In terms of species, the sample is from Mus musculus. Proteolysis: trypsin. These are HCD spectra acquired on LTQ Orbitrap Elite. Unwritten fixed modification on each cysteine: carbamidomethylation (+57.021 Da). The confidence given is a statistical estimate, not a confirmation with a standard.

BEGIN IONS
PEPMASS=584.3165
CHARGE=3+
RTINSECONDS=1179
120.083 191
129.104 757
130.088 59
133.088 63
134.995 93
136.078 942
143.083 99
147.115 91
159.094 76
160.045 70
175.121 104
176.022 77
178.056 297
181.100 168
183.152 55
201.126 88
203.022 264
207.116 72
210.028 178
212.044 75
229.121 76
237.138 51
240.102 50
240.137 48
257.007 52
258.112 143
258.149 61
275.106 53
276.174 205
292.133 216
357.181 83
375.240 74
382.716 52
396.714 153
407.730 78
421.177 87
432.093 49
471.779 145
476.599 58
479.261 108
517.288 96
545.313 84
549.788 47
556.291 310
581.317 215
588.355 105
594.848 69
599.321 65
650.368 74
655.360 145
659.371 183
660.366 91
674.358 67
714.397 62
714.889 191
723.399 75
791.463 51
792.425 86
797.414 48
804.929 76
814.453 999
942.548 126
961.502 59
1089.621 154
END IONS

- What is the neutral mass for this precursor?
  Evaluating 3 × (m/z − 1.00728) gives 1749.928 Da.

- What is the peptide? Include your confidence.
  AAYQEVFKPENVSLR
Match probability: 90%
Other contenders: none in contention

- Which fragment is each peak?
  175.12 -> y1, 375.24 -> y3, 588.36 -> y5, 814.45 -> y7, 407.73 -> y7^2, 942.55 -> y8, 471.78 -> y8^2, 1089.62 -> y9, 545.31 -> y9^2, 594.85 -> y10^2, 659.37 -> y11^2, 723.40 -> y12^2, 804.93 -> y13^2, 143.08 -> b2, 650.37 -> y11-H2O^2, 714.40 -> y12-H2O^2, 714.89 -> y12-NH3^2, 201.13 -> internal-SL, 229.12 -> internal-EV, 240.10 -> internal-QE-H2O, 258.11 -> internal-QE, 276.17 -> internal-FK, 292.13 -> internal-YQ, 357.18 -> internal-QEV, 421.18 -> internal-YQE, 120.08 -> Imm-F, 136.08 -> Imm-Y
Apparently also in the isolation window: NRGLDVHIQQWMQK, charge 3, m/z 584.98; its peaks: 147.12 -> y1, 556.29 -> b5, 655.36 -> b6, 792.43 -> b7, 961.50 -> y7